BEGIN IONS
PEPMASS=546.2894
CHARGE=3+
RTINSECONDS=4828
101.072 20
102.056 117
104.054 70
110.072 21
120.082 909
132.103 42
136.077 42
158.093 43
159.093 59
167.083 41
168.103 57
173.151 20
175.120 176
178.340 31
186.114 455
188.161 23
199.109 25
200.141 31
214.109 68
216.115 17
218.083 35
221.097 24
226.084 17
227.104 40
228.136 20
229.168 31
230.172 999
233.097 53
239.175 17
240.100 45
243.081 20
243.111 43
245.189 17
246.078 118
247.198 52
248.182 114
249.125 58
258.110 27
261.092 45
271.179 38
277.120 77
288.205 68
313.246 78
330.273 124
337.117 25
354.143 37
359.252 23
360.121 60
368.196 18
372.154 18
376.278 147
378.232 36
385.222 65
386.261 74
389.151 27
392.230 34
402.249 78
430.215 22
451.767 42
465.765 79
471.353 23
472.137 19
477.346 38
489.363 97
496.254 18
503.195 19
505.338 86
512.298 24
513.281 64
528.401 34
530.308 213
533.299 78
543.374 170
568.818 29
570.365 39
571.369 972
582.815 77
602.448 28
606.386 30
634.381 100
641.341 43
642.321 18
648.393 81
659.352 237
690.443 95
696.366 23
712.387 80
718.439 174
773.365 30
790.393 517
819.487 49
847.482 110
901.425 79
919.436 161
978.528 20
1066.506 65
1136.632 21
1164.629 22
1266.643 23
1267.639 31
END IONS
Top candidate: [TMT6plex]-IK[Succinyl]FEMEQNLR, probability 90%
Modifications: a TMT 6/10/11-plex tag on the N-terminus and succinylation on K2; Molecular formula: C69[13C]4H118N17[15N]O22S; Matched intensity: 66%; Bond coverage: 8 of 9; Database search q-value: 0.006; From protein: Keratin, type I cytoskeletal 9 (KRT9, P35527); Organism: Homo sapiens; Residues the ladder does not order: I1-K2
Ion assignments:
- immonium Q, 101.072
- immonium E, 102.056
- immonium M, 104.054
- immonium F, 120.082
- y1-NH3, 158.093
- y1, 175.120
- int(NL-CO), 200.141
- int(NL), 228.136
- cleaved tag, 230.172
- int(EM-CO), 233.097
- int(EQ-H2O), 240.100
- int(EM-H2O), 243.081
- int(QN), 243.111
- int(FE-CO), 249.125
- int(EQ), 258.110
- int(EM), 261.092
- y2-NH3, 271.179
- int(FE), 277.120
- y2, 288.205
- int(EQN-H2O), 354.143
- int(EQN), 372.154
- y3-NH3, 385.222
- int(MEQ), 389.151
- y3, 402.249
- int(MEQN), 503.195
- y4-H2O, 512.298
- y4-NH3, 513.281
- y4, 530.308
- a2, 543.374
- b2, 571.369
- y5-H2O, 641.341
- y5-NH3, 642.321
- y5, 659.352
- a3, 690.443
- b3, 718.439
- y6-NH3, 773.365
- y6, 790.393
- a4, 819.487
- b4, 847.482
- y7-H2O, 901.425
- y7, 919.436
- b5, 978.528
- y8, 1066.506

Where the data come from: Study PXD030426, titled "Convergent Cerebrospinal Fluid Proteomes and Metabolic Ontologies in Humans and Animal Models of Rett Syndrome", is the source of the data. Species listed for the study: Homo sapiens and Rattus norvegicus. Proteolytic enzyme: trypsin. For these measurements the instrument was Orbitrap Fusion Lumos and fragmentation was done by HCD.